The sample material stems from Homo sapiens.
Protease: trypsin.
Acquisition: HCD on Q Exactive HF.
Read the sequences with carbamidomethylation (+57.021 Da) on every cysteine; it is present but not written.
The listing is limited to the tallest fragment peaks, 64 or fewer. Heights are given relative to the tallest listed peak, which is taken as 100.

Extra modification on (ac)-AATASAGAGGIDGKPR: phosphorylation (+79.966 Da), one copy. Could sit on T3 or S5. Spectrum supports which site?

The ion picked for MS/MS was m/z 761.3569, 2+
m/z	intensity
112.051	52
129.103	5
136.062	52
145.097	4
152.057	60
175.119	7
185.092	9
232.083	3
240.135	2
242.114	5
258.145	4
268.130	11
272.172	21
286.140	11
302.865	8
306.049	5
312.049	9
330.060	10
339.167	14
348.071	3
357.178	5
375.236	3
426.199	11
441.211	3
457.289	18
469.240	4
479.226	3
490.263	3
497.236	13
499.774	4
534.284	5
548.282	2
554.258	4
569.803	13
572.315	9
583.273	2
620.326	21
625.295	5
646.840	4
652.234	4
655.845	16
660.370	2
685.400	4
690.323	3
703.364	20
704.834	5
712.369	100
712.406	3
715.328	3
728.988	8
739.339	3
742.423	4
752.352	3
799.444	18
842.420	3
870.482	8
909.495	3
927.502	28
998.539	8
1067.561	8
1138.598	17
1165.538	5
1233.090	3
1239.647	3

The site of modification is S5; the peptide is (ac)-AATAS(ph)AGAGGIDGKPR. Ion(s) b3+ at 286.140, b4+ at 357.178 and y12+ at 1165.538: match for S5, no match for T3.

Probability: 0.99
Annotation: 175.12 (y1+), 185.09 (b2+), 258.15 (a3+), 268.13 (b3-H2O+), 272.17 (y2+), 286.14 (b3+), 339.17 (b4-H2O+), 357.18 (b4+), 426.20 (b5-H3PO4+), 457.29 (y4+), 497.24 (b6-H3PO4+), 499.77 (y11++), 534.28 (y12-H3PO4++), 554.26 (b7-H3PO4+), 569.80 (y13-H3PO4++), 572.32 (y5+), 583.27 (y12++), 620.33 (y14-H3PO4++), 625.30 (b8-H3PO4+), 652.23 (b7+), 655.85 (y15-H3PO4++), 685.40 (y6+), 704.83 (y15++), 712.37 (precursor-H3PO4++), 739.34 (b10-H3PO4+), 742.42 (y7+), 752.35 (precursor-H2O++), 799.44 (y8+), 870.48 (y9+), 909.50 (y10-H2O+), 927.50 (y10+), 998.54 (y11+), 1067.56 (y12-H3PO4+), 1138.60 (y13-H3PO4+), 1165.54 (y12+), 1239.65 (y14-H3PO4+)